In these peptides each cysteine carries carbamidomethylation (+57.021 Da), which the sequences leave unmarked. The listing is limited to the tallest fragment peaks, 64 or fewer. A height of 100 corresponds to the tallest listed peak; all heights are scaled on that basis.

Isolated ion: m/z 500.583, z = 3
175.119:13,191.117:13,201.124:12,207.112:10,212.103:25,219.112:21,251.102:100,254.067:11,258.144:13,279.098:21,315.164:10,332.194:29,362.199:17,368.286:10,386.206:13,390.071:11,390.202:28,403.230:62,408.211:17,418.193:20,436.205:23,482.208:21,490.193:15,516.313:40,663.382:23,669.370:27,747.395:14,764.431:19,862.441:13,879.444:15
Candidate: DYASALDTFIAGQK
Probability: 0.99
Also possible: none in contention
Theoretical neutral mass: 1498.7304 Da
Matched intensity: 52%
Residues the ladder does not order: D1-Y2, A3-D7, G12-K14
Annotated peaks: a2 = 251.102 | y2-17 = 258.144 | b2 = 279.098 | y3-17 = 315.164 | y3 = 332.194 | y4-17 = 386.206 | y4 = 403.230 | b5-18 = 490.193 | y5 = 516.313 | y6 = 663.382 | y7 = 764.431

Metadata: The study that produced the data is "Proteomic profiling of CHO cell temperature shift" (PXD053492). Taxon: Cricetulus griseus. Experimental condition: strain: CHO-K1 (monoclonal antibody producing); material: cells; medium: SFM-II; treatment: 37 °C (no shift). The peptides come from proteins digested with trypsin. The spectra come from Orbitrap Eclipse, and fragmentation was by HCD.